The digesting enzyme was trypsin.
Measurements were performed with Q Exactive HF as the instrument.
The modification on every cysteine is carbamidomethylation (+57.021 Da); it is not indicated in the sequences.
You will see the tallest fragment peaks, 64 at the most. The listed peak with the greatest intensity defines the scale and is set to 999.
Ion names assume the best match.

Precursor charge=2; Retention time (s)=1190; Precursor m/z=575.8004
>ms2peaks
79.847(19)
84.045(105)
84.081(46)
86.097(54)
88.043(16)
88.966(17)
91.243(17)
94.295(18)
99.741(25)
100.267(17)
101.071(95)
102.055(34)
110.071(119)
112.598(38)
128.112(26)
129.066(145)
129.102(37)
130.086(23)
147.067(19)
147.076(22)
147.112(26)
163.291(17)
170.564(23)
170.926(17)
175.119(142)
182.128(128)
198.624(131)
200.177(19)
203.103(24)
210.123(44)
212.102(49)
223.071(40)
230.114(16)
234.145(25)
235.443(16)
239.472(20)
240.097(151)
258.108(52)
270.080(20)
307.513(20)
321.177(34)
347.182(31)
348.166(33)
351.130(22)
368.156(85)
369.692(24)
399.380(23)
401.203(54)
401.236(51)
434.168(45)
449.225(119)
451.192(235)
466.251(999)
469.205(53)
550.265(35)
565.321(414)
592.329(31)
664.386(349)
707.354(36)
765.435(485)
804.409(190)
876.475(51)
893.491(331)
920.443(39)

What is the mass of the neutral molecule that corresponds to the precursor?
It comes to 1149.586 Da, via (m/z − 1.00728) × 2.

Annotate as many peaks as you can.
175.119 (y1 +R); 466.251 (y4 +PGH); 565.321 (y5 +V); 664.386 (y6 +V); 765.435 (y7 +T); 893.491 (y8 +Q); 258.108 (b2 +EQ); 449.225 (y4-NH3); 240.097 (b2-H2O); 368.156 (b3-H2O); 469.205 (b4-H2O); 102.055 (a1); 230.114 (a2); 84.045 (immonium E-H2O); 101.071 (immonium Q); 110.071 (immonium H)

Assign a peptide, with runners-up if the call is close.
EQQTVVPGHR (0.99)

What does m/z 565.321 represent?
The signal at m/z 565.321 corresponds to y5, namely the last 5 residues (VPGHR), charge 1+.